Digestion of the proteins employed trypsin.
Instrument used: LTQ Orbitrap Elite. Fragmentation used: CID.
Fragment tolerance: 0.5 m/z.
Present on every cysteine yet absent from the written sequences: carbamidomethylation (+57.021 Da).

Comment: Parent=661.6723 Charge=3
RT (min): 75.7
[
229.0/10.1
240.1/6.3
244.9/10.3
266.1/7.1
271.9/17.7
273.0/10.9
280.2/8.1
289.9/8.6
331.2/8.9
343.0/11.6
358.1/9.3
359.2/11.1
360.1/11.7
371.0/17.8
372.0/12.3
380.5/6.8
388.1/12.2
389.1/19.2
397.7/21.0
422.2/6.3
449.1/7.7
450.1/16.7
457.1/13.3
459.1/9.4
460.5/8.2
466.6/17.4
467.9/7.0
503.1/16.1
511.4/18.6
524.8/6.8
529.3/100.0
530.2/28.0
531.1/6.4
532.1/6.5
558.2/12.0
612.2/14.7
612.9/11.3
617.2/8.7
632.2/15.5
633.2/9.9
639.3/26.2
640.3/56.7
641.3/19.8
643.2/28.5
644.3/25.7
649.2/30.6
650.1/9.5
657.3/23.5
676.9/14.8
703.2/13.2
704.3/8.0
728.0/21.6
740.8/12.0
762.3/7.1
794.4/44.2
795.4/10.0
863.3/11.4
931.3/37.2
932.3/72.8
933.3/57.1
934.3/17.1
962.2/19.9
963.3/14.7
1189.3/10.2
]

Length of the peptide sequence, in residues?
Number of residues: 18.

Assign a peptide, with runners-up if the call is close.
[Gln->pyro-Glu]-QYLDEKSDGAVHQGIIAR [secure, 99%]

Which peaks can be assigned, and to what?
359.2 → y3
360.1 → a3
380.5 → b6^2+
388.1 → b3
397.7 → y7^2+
503.1 → b4
511.4 → y10^2+
529.3 → y5
530.2 → y5 13C
612.2 → y12^2+
632.2 → b5
639.3 → y6-18
640.3 → y6-17
641.3 → y6-17 13C
657.3 → y6
728.0 → b13^2+
740.8 → y14^2+
794.4 → y7
795.4 → y7 13C
962.2 → b8
963.3 → b8 13C

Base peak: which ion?
m/z 529.3, ion y5, the last 5 residues (GIIAR), charge 1+.

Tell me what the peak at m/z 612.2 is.
The peak at m/z 612.2 comes from y12^2+, that is, the last 12 residues (SDGAVHQGIIAR), charge 2+.